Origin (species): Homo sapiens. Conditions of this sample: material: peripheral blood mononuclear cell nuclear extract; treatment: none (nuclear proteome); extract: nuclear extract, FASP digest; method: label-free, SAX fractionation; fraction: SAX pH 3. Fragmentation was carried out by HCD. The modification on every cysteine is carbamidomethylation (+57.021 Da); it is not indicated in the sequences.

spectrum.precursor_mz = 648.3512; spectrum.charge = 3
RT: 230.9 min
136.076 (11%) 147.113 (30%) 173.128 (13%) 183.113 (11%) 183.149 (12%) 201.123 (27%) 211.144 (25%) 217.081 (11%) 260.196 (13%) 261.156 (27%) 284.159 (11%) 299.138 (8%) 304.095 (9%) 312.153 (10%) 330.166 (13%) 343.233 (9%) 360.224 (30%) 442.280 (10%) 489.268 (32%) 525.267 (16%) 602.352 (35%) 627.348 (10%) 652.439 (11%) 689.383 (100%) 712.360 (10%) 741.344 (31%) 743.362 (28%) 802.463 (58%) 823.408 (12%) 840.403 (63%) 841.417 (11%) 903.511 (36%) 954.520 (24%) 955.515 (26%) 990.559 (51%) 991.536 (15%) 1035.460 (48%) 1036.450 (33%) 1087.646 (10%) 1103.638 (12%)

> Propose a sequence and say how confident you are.
1) AGPDAISEVLSTLSLEVNK [0.99]

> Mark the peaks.
147.11 [y1], 261.16 [y2], 360.22 [y3], 489.27 [y4], 602.35 [y5], 689.38 [y6], 802.46 [y7], 903.51 [y8], 990.56 [y9], 1103.64 [y10], 525.27 [b6], 741.34 [b8], 840.40 [b9], 173.13 [int. IS-CO], 183.11 [int. IS-H2O], 201.12 [int. IS], 217.08 [int. SE], 312.15 [int. ISE-H2O], 330.17 [int. ISE]

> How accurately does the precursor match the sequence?
Calc. m/z 648.3492, error +3.0 ppm.

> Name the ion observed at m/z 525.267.
m/z 525.267 is assigned as b6, that is, the first 6 residues (AGPDAI), charge 1+.

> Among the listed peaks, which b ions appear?
b6, b8 and b9.

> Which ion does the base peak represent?
For m/z 689.383, the assignment is y6: the last 6 residues (SLEVNK), charge 1+.